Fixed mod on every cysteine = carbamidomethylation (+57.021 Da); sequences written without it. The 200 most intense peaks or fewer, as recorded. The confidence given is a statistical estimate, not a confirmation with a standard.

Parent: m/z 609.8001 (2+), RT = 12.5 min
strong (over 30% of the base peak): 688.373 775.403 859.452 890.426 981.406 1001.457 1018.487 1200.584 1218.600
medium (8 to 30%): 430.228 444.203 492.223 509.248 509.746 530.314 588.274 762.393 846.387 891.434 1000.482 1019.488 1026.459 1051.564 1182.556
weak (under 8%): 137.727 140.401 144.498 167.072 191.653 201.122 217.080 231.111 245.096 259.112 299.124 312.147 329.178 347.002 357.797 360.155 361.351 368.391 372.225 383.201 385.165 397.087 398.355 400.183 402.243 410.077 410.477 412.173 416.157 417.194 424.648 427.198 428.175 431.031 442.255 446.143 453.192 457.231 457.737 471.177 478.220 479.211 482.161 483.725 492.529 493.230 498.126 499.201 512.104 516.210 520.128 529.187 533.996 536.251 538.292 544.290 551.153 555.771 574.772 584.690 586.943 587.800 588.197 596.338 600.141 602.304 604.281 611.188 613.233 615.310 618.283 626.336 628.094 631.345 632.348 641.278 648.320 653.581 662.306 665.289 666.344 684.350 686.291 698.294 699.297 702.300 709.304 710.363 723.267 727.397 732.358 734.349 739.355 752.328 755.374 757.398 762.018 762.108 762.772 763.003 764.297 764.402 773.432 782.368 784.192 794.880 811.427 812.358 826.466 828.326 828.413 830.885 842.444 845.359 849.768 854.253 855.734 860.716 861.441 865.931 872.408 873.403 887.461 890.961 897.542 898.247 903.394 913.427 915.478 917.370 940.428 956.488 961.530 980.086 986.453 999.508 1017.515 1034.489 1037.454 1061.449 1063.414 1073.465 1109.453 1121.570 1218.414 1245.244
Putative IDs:
1. SIQDSGTGALNR [99%]
Formula: C48H83N17O20 | Monoisotopic mass: 1217.6000 Da | Precursor error: -11.8 ppm | Bonds covered: 7 of 11 | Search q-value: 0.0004 | Protein match: ABC1 atypical kinase-like domain-containing protein (PDIGIT_LOCUS6822, A0A9W4UCE4) | Species: Periconia digitata | Measured neutral mass: 1217.586 Da | Termini: one end was not made by the enzyme | Order taken from the database: S1-I2, G8-A9, L10-R12
Peak assignments:
mz,ion
201.122,b2
329.178,b3
402.243,y3
444.203,b4
509.746,y10 2+
530.314,y5
588.274,b6
631.345,y6
632.348,y6 M+1
688.373,y7
757.398,y8-H2O
775.403,y8
872.408,y9-H2O
890.426,y9
891.434,y9 M+1
913.427,b10-NH3
1000.482,y10-H2O
1001.457,y10-NH3
1018.487,y10
1019.488,y10 M+1
1218.600,precursor

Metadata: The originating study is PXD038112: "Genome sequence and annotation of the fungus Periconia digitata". The sample was taken from Periconia digitata. Recorded for this sample: strain: Y3 (CNCM I-4278); material: mycelium. The peptides come from proteins digested with trypsin. MS used: timsTOF Pro.